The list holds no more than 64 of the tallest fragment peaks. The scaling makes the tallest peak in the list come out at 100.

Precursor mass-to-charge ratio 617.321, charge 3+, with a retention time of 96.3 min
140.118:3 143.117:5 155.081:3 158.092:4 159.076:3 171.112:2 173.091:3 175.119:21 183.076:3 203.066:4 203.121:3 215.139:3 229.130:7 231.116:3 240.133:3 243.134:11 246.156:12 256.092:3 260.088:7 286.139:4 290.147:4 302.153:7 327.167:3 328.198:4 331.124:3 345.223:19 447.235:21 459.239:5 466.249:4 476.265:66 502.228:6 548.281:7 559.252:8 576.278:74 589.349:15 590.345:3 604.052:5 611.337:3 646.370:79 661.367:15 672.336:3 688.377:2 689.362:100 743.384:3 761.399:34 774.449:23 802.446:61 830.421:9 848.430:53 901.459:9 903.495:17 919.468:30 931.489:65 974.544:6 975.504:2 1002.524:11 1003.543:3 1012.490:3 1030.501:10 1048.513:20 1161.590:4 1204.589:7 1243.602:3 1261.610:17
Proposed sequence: [Dimethyl]-RFDEILEASDGIMVAR 90%
Modified residues: dimethylation on the N-terminus; Chemical formula: C80H132N22O26S; Monoisotopic mass: 1848.9404 Da; Bonds covered: 13 of 15; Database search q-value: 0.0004; Precursor neutral mass: 1848.941 Da
Labelled peaks: 143.117: internal GI-CO, 158.092: y1-NH3, 159.076: internal AS, 171.112: internal GI, 175.119: y1, 203.066: internal SD, 203.121: internal MV-CO, 215.139: internal EI-CO, 229.130: y2-NH3, 231.116: internal MV, 243.134: internal EI, 246.156: y2, 260.088: internal SDG, 286.139: internal DGI, 302.153: internal GIM, 328.198: y3-NH3, 331.124: internal ASDG, 345.223: y3, 447.235: b3, 459.239: y4-NH3, 466.249: b7 2+, 476.265: y4, 548.281: a4, 559.252: b4-NH3, 576.278: b4, 589.349: y5, 646.370: y6, 661.367: a5, 672.336: b5-NH3, 689.362: b5, 743.384: y7-H2O, 761.399: y7, 774.449: a6, 802.446: b6, 830.421: y8-H2O, 848.430: y8, 901.459: y9-H2O, 903.495: a7, 919.468: y9, 931.489: b7, 1002.524: b8, 1030.501: y10-H2O, 1048.513: y10, 1161.590: y11, 1204.589: b10, 1243.602: b11-H2O, 1261.610: b11

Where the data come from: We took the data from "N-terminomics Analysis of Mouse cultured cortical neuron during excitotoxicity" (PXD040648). This one is from Mus musculus. Sample details: strain: C57BL/6; material: primary cortical neurons (embryonic, 7 days in vitro); medium: neurobasal medium with B27; extract: N-terminal peptide enrichment (TAILS); fraction: fraction 2. Digest: trypsin. How were the spectra acquired? On LTQ Orbitrap, using HCD.